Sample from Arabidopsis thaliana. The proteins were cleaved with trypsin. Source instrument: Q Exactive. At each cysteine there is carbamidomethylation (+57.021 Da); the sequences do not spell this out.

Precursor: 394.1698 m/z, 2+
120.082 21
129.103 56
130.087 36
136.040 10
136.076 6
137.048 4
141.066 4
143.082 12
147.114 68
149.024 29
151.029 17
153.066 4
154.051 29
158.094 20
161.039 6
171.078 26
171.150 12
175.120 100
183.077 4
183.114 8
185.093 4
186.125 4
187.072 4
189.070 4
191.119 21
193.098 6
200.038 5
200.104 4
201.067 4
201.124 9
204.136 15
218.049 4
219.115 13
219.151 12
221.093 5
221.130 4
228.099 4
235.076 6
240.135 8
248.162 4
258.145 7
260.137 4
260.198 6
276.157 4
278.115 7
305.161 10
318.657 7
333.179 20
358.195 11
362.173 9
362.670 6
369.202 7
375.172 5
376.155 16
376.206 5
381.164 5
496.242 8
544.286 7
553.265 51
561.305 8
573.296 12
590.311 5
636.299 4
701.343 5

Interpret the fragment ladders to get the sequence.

Neutral mass 786.325 Da (precursor m/z 394.1698, 2+).

y-ion series, C-terminus onward, starting at 19.018 (water plus a proton):
y1 147.114: +128.096 = K
y2 276.157: +129.043 = E
y3 333.179: +57.022 = G
y4 496.242: +163.063 = Y
y5 553.265: +57.023 = G
From: last y ion; to: whole peptide (MH+); difference: 234.07 = possibly M(+15.99) + S

That gives [234.07]GYGEK; these steps do not settle the rest.

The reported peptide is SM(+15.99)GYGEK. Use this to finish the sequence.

SM(+15.99) weighs 234.067, for the gap of 234.07.
The whole peptide comes to 786.322 Da, against 786.325 measured.

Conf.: high, 99%
Interpreted peaks: 129.10 [y1-H2O], 130.09 [y1-NH3], 136.08 [immonium Y], 147.11 [y1], 171.08 [b2-CH4SO], 228.10 [b3-CH4SO], 235.08 [b2], 258.15 [y2-H2O], 276.16 [y2], 278.12 [int. GYG], 333.18 [y3], 362.17 [precursor-CH4SO++], 496.24 [y4], 553.27 [y5], 636.30 [y6-CH4SO]